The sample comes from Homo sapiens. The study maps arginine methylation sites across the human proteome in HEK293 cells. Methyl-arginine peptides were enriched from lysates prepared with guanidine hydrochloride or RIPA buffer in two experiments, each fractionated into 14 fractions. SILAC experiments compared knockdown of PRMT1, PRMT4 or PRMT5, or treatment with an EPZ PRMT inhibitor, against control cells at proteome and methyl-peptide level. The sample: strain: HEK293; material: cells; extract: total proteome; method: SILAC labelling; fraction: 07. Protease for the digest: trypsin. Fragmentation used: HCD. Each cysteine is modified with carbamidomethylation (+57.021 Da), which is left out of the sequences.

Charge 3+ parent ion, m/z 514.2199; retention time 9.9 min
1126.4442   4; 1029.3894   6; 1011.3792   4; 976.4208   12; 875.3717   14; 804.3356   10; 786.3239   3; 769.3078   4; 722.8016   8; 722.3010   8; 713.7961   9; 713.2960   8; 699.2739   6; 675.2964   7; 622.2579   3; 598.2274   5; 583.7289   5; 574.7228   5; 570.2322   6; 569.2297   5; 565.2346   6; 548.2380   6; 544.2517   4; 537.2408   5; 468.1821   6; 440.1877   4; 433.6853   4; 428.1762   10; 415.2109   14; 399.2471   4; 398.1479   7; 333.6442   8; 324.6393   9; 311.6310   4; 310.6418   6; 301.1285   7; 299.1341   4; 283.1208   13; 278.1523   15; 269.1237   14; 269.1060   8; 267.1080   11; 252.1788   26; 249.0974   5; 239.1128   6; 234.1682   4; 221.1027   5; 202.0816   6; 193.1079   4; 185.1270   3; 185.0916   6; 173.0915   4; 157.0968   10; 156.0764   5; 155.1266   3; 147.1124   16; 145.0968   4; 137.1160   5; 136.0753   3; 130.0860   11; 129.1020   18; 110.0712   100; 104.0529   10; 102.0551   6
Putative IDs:
1. PSNEHTAEMEHMK [very strong, 99%]
Modifications: none; Calculated mass: 1539.6446 Da; Mass error: -4.4 ppm; Neutral mass: 1539.638 Da
Assignments:
102.0551 → imm. E
104.0529 → imm. M
110.0712 → imm. H
129.1020 → y_1-H2O
130.0860 → y_1-NH3
145.0968 → internal TA-CO
147.1124 → y_1
157.0968 → a_2
173.0915 → internal TA
185.0916 → b_2
202.0816 → internal SN
221.1027 → internal HT-H2O
239.1128 → internal HT
249.0974 → internal EH-H2O
267.1080 → internal EH
269.1060 → internal HM
278.1523 → y_2
283.1208 → b_5²⁺
299.1341 → b_3
324.6393 → b_6-H2O²⁺
333.6442 → b_6²⁺
398.1479 → internal MEH
415.2109 → y_3
428.1762 → b_4
433.6853 → b_8²⁺
468.1821 → internal SNEH
537.2408 → a_5
544.2517 → y_4
548.2380 → y_9-H2O²⁺
565.2346 → b_5
675.2964 → y_5
713.2960 → y_12-H2O²⁺
713.7961 → y_12-H2O²⁺ M+1
722.3010 → y_12²⁺
722.8016 → y_12²⁺ M+1
786.3239 → y_6-H2O
804.3356 → y_6
875.3717 → y_7
976.4208 → y_8
1126.4442 → b_10